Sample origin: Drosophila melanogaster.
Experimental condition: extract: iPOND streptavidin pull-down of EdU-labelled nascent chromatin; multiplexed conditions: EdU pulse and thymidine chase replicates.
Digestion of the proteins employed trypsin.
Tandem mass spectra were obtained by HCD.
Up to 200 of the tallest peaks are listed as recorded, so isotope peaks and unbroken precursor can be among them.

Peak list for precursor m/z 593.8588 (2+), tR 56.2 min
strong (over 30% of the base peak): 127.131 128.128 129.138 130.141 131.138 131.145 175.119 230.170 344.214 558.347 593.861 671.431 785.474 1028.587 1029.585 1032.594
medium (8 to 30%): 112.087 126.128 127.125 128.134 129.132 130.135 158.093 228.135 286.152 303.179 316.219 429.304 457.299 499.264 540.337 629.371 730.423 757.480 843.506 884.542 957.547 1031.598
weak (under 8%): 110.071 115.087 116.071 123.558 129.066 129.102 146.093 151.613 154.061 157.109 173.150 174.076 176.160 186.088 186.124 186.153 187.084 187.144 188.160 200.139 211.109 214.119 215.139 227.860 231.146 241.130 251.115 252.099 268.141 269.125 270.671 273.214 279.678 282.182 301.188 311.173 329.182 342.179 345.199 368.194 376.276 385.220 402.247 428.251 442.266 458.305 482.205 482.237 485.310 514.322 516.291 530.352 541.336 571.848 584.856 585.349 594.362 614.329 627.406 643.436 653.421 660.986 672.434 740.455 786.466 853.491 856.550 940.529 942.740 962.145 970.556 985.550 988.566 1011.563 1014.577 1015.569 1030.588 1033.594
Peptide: [TMT6plex]-NITLNVQR - near certain
Modified residues: a TMT 6/10/11-plex tag on the N-terminus | Formula: C48[13C]4H92N15[15N]O15 | Theoretical neutral mass: 1185.7033 Da | Precursor error: -0.2 ppm | Explained intensity: 77% | Bonds covered: 7 of 7 | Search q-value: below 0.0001 | Measured neutral mass: 1185.703 Da | Stretches of unproven order: none
Assigned peaks: 112.09 (Imm-R-NH3); 126.13 (reporter); 127.13 (reporter); 127.13 (reporter); 128.13 (reporter); 128.13 (reporter); 129.13 (reporter); 129.14 (reporter); 130.14 (reporter); 130.14 (reporter); 131.14 (reporter); 131.15 (reporter); 157.11 (y1-H2O); 158.09 (y1-NH3); 175.12 (y1); 186.12 (int. NV-CO); 187.14 (int. IT-CO); 200.14 (int. LN-CO); 214.12 (int. NV); 215.14 (int. IT); 228.14 (int. LN); 230.17 (cleaved tag); 286.15 (y2-NH3); 303.18 (y2); 311.17 (int. TLN-H2O); 316.22 (a1); 329.18 (int. TLN); 342.18 (int. NVQ); 344.21 (b1); 385.22 (y3-NH3); 402.25 (y3); 428.25 (int. TLNV); 429.30 (a2); 442.27 (int. ITLN); 457.30 (b2); 458.31 (b2 iso1); 499.26 (y4-NH3); 516.29 (y4); 530.35 (a3); 540.34 (b3-H2O); 541.34 (b3-H2O iso1); 558.35 (b3); 584.86 (precursor-H2O++); 585.35 (precursor-NH3++); 593.86 (precursor++); 594.36 (precursor++ iso1); 629.37 (y5); 643.44 (a4); 653.42 (b4-H2O); 671.43 (b4); 672.43 (b4 iso1); 730.42 (y6); 757.48 (a5); 785.47 (b5); 843.51 (y7); 856.55 (a6); 884.54 (b6)